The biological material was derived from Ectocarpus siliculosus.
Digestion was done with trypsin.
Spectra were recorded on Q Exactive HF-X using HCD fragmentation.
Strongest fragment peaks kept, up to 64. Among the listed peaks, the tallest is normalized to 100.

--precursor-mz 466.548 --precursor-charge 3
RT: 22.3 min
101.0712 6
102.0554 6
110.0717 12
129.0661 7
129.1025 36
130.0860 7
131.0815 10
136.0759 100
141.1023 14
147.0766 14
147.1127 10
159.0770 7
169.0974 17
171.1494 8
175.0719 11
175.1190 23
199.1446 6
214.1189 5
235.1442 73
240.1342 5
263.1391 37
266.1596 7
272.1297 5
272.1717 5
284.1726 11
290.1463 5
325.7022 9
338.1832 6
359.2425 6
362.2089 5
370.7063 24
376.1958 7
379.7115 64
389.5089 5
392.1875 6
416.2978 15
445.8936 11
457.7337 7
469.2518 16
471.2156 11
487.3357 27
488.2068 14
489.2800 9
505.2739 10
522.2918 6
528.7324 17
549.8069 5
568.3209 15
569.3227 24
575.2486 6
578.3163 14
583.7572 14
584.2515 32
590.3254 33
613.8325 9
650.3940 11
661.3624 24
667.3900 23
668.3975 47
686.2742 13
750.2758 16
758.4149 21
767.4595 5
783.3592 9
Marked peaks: 175.1190 y1, 290.1463 y2, 505.2739 y4, 783.3592 y6, 392.1875 y6^2+, 471.2156 y8^2+, 528.7324 y9^2+, 214.1189 b3, 583.7572 y10-H2O^2+, 584.2515 y10-NH3^2+, 101.0712 imm(Q), 136.0759 imm(Y)
Best hit: GGVQDGTDYSKDR, 0.99
Modified residues: none; Calculated monoisotopic mass: 1396.6219 Da; Share of listed intensity explained: 23%; Bonds covered: 7 of 12; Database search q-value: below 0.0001; Protein match: Thioredoxin domain-containing protein (Esi_0013_0200, D8LEE9); Protein positions: 227-239; Taxon: Ectocarpus siliculosus; Neutral mass: 1396.622 Da; Stretches of unproven order: G1-V3, G6-T7, D8-Y9, S10-K11
Likely also present: YVVVGQHK [z=2] - 147.1127 y1, 263.1391 b2, 284.1726 y2, 362.2089 b3, 469.2518 y4, 568.3209 y5, 667.3900 y6